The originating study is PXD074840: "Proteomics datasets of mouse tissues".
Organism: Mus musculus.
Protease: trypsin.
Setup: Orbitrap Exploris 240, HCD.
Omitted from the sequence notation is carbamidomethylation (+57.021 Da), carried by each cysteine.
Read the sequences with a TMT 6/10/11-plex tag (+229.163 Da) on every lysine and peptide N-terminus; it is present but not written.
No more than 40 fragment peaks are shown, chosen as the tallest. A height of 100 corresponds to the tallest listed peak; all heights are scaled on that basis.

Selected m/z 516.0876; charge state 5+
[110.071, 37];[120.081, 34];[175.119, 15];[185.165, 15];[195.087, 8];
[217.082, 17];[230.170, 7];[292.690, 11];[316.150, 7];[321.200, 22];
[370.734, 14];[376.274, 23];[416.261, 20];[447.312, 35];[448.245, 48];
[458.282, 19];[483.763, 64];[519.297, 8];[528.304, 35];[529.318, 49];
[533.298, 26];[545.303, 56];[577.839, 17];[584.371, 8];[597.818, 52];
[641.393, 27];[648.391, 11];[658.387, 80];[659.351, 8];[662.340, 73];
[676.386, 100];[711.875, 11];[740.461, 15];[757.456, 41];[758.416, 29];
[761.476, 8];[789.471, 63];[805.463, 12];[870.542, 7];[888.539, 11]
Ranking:
- ATEGAVHAVEEVVSEVVGHAK - 99%
Precursor error: +0.2 ppm; Share of listed intensity explained: 53%; Bond coverage: 14 of 20; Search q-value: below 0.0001; Protein match: Protein FAM25A (Fam25a, Q8CF02); Protein positions: 20-40
Identified fragments:
376.27  y1
447.31  y2
584.37  y3
292.69  y3++
641.39  y4
321.20  y4++
740.46  y5
370.73  y5++
528.30  y8++
577.84  y9++
659.35  b5
758.42  b6
448.25  b7++
483.76  b8++
533.30  b9++
597.82  b10++
662.34  b11++
711.88  b12++
519.30  y8-H2O++
195.09  internal GH
217.08  internal SE
316.15  internal VSE
110.07  imm H
230.17  intact tag